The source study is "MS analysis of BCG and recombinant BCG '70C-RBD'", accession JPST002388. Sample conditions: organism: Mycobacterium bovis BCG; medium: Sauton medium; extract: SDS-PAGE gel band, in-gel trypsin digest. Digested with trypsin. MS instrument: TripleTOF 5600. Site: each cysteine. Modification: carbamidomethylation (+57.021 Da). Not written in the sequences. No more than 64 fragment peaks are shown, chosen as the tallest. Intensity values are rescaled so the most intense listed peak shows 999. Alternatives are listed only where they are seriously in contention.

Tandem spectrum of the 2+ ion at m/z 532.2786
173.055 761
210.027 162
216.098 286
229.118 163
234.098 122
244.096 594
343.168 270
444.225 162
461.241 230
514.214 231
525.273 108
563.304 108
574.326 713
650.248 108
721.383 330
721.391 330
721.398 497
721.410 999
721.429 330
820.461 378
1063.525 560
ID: DGAVFLNTAR - very high
Modified residues: none; Molecular formula: C46H74N14O15; Precursor mass error: -3.0 ppm; Cleavages seen: 5 of 9; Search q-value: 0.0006; Order not fixed by the main ion series: D1-G2, N7-R10
Labelled peaks:
- b2, 173.055
- a3, 216.098
- b3, 244.096
- b4, 343.168
- y4-NH3, 444.225
- y4, 461.241
- y5, 574.326
- y6, 721.398
- y7, 820.461